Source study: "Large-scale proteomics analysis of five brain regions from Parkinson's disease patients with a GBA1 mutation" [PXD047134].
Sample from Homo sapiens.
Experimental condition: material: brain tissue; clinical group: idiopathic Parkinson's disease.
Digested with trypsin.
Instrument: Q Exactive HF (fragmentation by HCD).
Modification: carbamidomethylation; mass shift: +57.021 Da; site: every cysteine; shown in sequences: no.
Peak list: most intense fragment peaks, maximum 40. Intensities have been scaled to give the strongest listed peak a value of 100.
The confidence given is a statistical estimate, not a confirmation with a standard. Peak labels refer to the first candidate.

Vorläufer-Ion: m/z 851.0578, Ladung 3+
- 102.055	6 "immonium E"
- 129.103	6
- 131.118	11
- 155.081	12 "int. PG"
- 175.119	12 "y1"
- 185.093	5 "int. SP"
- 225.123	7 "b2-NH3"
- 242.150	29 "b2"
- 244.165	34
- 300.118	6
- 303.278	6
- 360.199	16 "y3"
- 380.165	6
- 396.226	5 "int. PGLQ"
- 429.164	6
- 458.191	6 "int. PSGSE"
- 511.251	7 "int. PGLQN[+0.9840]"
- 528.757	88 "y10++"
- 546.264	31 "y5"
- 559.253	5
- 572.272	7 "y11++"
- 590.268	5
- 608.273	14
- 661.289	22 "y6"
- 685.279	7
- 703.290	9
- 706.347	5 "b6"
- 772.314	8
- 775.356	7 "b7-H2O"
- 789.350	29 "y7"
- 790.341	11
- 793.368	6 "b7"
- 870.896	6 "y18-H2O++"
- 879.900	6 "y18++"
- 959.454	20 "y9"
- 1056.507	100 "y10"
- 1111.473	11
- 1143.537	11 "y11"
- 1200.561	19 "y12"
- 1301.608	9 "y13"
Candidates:
- LQSTEFSPSGSETGSPGLQN[+0.9840]GEGQR (confidence 0.99)
PTMs: deamidation on N20; Monoisotopic mass: 2550.1470 Da; Error: +1.8 ppm; Cleavages seen: 13 of 24; Observed mass: 2550.152 Da; Residues whose order the peaks leave open: L1-Q2, S3-F6, P8-E12, G17-L18, G21-E22, G23-Q24